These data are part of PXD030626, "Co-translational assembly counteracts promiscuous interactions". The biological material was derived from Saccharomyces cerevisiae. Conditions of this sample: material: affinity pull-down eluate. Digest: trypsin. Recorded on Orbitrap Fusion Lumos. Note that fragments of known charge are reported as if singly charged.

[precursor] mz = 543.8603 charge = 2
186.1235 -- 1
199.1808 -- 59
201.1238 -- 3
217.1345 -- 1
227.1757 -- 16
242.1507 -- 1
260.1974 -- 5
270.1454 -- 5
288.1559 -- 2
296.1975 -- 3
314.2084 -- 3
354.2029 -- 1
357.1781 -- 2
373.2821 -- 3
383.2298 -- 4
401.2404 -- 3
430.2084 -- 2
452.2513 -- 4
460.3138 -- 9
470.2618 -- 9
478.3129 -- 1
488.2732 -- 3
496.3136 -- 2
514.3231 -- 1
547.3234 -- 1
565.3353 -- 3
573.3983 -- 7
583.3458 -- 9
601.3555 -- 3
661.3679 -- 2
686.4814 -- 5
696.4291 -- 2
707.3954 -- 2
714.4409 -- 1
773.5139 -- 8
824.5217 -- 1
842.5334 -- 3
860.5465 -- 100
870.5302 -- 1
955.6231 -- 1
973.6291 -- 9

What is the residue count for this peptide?
The peptide has 10 residues.

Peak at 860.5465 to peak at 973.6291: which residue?
Difference 113.0826, in line with leucine or isoleucine (L/I) (residue mass 113.0841).

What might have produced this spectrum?
LISSLISILK
Confidence in the match: 99%
Also possible: n/a

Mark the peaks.
260.1974: y2 +LK | 373.2821: y3 +I | 460.3138: y4 +S | 573.3983: y5 +I | 686.4814: y6 +L | 773.5139: y7 +S | 860.5465: y8 +S | 973.6291: y9 +I | 227.1757: b2 +LI | 314.2084: b3 +S | 401.2404: b4 +S | 514.3231: b5 +L | 714.4409: b7 +IS | 842.5334: y8-H2O | 955.6231: y9-H2O | 478.3129: y9-H2O²⁺ | 296.1975: b3-H2O | 383.2298: b4-H2O | 496.3136: b5-H2O | 696.4291: b7-H2O | 199.1808: a2 | 201.1238: int. IS | 270.1454: int. ISS-H2O | 288.1559: int. ISS

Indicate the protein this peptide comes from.
U3 small nucleolar RNA-associated protein 20 (UTP20, P35194), residues 1220 to 1229.

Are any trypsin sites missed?
No.